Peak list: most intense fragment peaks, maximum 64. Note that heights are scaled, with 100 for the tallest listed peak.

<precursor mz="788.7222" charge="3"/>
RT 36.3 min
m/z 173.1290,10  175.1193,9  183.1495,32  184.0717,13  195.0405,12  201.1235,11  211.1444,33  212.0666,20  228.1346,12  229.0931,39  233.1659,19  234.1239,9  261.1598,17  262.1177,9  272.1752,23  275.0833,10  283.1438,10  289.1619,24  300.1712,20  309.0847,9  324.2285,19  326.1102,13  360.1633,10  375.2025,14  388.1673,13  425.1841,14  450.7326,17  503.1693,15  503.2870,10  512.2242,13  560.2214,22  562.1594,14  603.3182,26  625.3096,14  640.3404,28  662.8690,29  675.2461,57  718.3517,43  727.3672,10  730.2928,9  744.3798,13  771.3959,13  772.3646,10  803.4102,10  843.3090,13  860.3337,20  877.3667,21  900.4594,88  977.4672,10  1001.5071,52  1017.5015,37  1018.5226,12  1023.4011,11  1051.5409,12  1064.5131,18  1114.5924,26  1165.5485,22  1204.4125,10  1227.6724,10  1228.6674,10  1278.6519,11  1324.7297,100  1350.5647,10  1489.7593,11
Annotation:
183.15,PL-CO internal
211.14,PL internal
212.07,b2-NH3
228.13,LN internal
229.09,b2
234.12,NF-CO internal
262.12,NF internal
275.08,NC(+57.02) internal
324.23,PLL internal
326.11,b3-NH3
375.20,LNF internal
388.17,NC(+57.02)L internal
425.18,NFY internal
450.73,y7^2+
503.17,b4
503.29,y4
512.22,PYHN internal
625.31,PYHNI internal
640.34,y5
662.87,y11^2+
730.29,b6
803.41,y6
860.33,b7-NH3
877.37,b7
900.46,y7
1001.51,y8
1023.40,b8-NH3
1114.59,y9
1227.67,y10
1228.67,y10 M+1
1324.73,y11
Rank 1: NNNC(+57.02)LNFYPLLTPYHNIEK (99%)
Modified residues: carbamidomethylation on C4
Molecular formula: C107H158N28O31S
Calculated mass: 2363.1369 Da
Explained intensity: 56%
Precursor neutral mass: 2363.145 Da

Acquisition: Sample details: organism: Plasmodium falciparum; strain: NF54; extract: streptavidin pull-down of biotinylated proteins; method: nanoLC-MS/MS Orbitrap Exploris 480 DDA positive mode. Protease for the digest: trypsin. Precursors were fragmented using HCD.